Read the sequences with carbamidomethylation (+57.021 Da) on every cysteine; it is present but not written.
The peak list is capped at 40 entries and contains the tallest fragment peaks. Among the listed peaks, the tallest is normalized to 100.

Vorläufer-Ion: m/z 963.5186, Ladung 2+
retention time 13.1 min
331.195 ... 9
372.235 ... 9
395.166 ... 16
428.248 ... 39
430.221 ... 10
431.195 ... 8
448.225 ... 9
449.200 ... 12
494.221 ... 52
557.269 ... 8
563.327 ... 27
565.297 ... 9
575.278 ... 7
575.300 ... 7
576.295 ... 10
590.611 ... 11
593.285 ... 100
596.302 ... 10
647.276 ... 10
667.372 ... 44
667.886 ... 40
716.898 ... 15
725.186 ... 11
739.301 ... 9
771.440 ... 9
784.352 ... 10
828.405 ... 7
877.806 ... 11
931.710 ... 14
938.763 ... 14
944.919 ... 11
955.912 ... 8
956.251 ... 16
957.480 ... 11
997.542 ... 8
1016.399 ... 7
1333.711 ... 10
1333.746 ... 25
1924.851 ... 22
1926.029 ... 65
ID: VSSGYVPPPVATPFVPKPS
Estimated probability: 90%
Modifications: none; Calculated mass: 1925.0299 Da; Explained intensity: 51%; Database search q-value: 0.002; From protein: Zyxin (Zyx, Q62523); Termini: one end was not made by the enzyme; Stretches of unproven order: V1-Y5, P7-T12, P13-V15, K17-S19
Interpreted peaks: 331.195 is y3, 428.248 is y4, 771.440 is y7, 1333.746 is y13, 667.372 is y13^2+, 716.898 is y14^2+, 494.221 is b5, 593.285 is b6, 575.278 is b6-18, 565.297 is a6, 1926.029 is parent

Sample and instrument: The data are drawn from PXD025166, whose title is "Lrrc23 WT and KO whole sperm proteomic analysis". Sampled organism(s): Mus musculus. Conditions of this sample: material: sperm; genotype: Lrrc23 knockout; extract: urea lysate, trypsin digest. Protein digestion was performed with trypsin. What were the spectra measured on? timsTOF Pro.